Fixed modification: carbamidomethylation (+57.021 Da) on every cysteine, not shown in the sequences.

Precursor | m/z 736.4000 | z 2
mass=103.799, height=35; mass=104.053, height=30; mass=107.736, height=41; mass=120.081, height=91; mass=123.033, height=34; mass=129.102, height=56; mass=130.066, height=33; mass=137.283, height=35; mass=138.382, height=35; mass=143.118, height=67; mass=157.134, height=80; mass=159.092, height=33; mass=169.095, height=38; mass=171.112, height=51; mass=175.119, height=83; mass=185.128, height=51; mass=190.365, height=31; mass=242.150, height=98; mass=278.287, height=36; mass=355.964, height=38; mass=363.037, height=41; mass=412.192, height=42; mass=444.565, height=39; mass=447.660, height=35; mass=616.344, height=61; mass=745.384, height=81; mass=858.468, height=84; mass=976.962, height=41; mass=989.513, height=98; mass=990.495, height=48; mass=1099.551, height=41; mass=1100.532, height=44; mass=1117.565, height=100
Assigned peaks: 175.119 -> y1, 616.344 -> y5, 745.384 -> y6, 858.468 -> y7, 989.513 -> y8, 1117.565 -> y9, 185.128 -> b2, 242.150 -> b3, 1099.551 -> y9-H2O, 1100.532 -> y9-NH3, 157.134 -> a2, 143.118 -> int(IG-CO), 171.112 -> int(IG), 104.053 -> imm M
Likeliest peptide: AIGIQMLEEAIQR
Assignment confidence: confident, 99%
Modified residues: none
Error: -0.7 ppm
Matched intensity: 55%
Cleavages seen: 8 of 12
Protein's organism: Aspergillus brasiliensis
Neutral mass: 1470.785 Da
Order not shown by the fragments: A1-I2, E9-Q12

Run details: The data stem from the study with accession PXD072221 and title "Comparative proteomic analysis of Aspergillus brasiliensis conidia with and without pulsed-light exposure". The sample is from Aspergillus brasiliensis CBS 101740. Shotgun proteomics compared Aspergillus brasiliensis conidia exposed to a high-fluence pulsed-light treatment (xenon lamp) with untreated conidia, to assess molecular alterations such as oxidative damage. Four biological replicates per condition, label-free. Experimental condition: strain: CBS 101740; material: conidia; treatment: untreated control; dose: 0 J/cm2. The digest was prepared with trypsin. The experiment used Q Exactive HF as its mass spectrometer.